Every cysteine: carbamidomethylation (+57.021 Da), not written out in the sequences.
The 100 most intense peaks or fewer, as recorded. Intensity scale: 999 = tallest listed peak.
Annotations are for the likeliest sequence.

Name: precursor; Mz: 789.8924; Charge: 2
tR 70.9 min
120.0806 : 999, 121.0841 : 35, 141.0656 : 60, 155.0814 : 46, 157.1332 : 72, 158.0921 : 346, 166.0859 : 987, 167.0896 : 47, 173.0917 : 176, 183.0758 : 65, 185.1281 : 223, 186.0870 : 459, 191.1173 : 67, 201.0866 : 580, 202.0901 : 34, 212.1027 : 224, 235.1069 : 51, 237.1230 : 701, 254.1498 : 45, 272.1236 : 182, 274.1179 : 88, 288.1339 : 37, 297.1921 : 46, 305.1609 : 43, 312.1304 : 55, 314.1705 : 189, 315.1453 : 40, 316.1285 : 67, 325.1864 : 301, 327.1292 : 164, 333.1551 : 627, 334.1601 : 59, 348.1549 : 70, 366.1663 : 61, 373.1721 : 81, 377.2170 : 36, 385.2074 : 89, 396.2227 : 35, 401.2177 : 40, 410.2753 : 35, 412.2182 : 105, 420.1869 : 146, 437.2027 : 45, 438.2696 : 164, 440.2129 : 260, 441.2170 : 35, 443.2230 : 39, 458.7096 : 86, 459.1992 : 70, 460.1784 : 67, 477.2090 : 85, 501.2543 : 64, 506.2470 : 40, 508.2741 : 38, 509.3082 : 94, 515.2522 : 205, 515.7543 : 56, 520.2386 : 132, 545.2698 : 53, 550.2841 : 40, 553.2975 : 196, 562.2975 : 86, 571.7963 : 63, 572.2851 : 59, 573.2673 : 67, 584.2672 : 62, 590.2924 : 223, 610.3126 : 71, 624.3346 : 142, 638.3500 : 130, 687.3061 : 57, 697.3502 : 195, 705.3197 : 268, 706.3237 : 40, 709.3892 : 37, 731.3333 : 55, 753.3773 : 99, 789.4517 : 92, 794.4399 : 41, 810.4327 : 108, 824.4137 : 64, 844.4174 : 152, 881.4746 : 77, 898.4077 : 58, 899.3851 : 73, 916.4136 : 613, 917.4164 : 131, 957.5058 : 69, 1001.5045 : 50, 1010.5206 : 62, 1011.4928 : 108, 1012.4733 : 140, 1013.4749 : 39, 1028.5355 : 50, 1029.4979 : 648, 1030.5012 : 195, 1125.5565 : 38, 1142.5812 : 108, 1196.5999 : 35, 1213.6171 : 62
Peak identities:
imm. F: 120.0806
imm. F M+1: 121.0841
internal IA-CO: 157.1332
a2: 158.0921
y1: 166.0859
y1 M+1: 167.0896
internal AE-CO: 173.0917
internal AE-H2O: 183.0758
internal IA: 185.1281
b2: 186.0870
internal AE: 201.0866
internal AE M+1: 202.0901
internal PN: 212.1027
internal FS: 235.1069
y2: 237.1230
internal AEA: 272.1236
a3: 305.1609
internal IAE: 314.1705
b3-H2O: 315.1453
b3-NH3: 316.1285
internal PNI: 325.1864
internal DPN: 327.1292
b3: 333.1551
b3 M+1: 334.1601
y3-H2O: 348.1549
y3: 366.1663
internal SGID: 373.1721
internal IAEA: 385.2074
b4: 420.1869
y4: 437.2027
internal PNII: 438.2696
internal IDPN: 440.2129
internal IDPN M+1: 441.2170
b5-H2O: 459.1992
b5-NH3: 460.1784
b5: 477.2090
internal PNIIA: 509.3082
y5: 550.2841
a6: 562.2975
b6-H2O: 572.2851
b6-NH3: 573.2673
b6: 590.2924
internal PNIIAE: 638.3500
b7-H2O: 687.3061
b7: 705.3197
b7 M+1: 706.3237
b9-H2O: 898.4077
b9-NH3: 899.3851
b9: 916.4136
b9 M+1: 917.4164
a10: 1001.5045
b10-H2O: 1011.4928
b10-NH3: 1012.4733
b10-NH3 M+1: 1013.4749
b10: 1029.4979
b10 M+1: 1030.5012
b11-NH3: 1125.5565
b11: 1142.5812
b12-NH3: 1196.5999
b12: 1213.6171
What it could be:
1. NAFSGIDPNIIAEAF (0.99)
Mods: none
Formula: C72H107N17O23
Intensity explained: 79%
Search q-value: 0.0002
Species: Brassica napus
Observed mass: 1577.770 Da
Termini: one end was not made by the enzyme
Residues the ladder does not order: N1-A2, P8-N9

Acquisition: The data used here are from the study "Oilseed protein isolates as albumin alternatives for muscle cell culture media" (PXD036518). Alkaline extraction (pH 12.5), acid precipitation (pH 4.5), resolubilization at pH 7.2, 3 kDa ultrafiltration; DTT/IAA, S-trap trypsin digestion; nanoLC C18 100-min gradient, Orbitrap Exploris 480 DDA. Experimental condition: organism: Brassica napus; material: rapeseed protein isolate; extract: alkaline extraction, acid precipitation, soluble at pH 7.2, ultrafiltration 3 kDa. Digestion was done with trypsin. MS2 spectra: HCD, acquired on Orbitrap Exploris 480.